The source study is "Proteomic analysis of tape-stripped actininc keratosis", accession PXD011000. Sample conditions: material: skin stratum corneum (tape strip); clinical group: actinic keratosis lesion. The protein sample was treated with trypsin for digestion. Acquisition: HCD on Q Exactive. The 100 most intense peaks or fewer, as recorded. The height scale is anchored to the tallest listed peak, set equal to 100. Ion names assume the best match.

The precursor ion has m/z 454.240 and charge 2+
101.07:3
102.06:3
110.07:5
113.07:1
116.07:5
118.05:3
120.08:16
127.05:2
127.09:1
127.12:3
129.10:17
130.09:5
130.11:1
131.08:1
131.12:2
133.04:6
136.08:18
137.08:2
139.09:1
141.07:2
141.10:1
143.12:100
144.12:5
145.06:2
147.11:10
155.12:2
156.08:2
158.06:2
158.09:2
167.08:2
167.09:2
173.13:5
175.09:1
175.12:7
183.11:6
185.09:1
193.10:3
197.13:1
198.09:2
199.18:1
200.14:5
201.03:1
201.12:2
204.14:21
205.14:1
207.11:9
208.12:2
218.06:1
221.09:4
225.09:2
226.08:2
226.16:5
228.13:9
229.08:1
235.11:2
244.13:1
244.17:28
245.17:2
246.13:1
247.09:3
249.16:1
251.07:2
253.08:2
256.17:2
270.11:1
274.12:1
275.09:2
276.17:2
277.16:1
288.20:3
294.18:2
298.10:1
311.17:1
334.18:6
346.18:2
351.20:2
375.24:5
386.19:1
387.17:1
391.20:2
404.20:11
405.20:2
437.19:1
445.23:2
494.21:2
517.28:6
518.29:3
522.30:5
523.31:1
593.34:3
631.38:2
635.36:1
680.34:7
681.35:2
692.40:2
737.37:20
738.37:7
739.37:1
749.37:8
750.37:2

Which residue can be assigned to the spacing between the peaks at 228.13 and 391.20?
Observed difference: 163.07. Matching residue: tyrosine (Y). Residue mass: 163.06.

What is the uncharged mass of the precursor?
With 1.00728 as the proton mass, (m/z − 1.00728) × 2 = 906.465 Da.

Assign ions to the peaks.
y1 at 147.11 | y2 at 244.17 | y3 at 404.20 | y4 at 517.28 | y5 at 680.34 | y6 at 737.37 | b2 at 228.13 | b3 at 391.20 | y1-H2O at 129.10 | y1-NH3 at 130.09 | y2-H2O at 226.16 | y3-H2O at 386.19 | y3-NH3 at 387.17 | a1 at 143.12 | a2 at 200.14 | int. GY-CO at 193.10 | int. GY at 221.09 | int. LC[Carbamidomethyl]-CO at 246.13 | int. YL-CO at 249.16 | int. LC[Carbamidomethyl] at 274.12 | int. YL at 277.16 | int. GYL at 334.18 | int. YLC[Carbamidomethyl] at 437.19 | int. GYLC[Carbamidomethyl] at 494.21 | imm(C(cam)) at 133.04 | imm(Y) at 136.08 | y1-H2O iso1 at 130.11 | imm(Y) iso1 at 137.08 | a1 iso1 at 144.12 | y2 iso1 at 245.17 | y3 iso1 at 405.20 | y5 iso1 at 681.35 | y6 iso1 at 738.37 | y6 iso2 at 739.37

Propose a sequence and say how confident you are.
{"[Carbamidomethyl]-IGYLC[Carbamidomethyl]PK": 0.90}

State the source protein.
Serine protease inhibitor Kazal-type 5 (SPINK5, Q9NQ38), residues 1002 to 1008.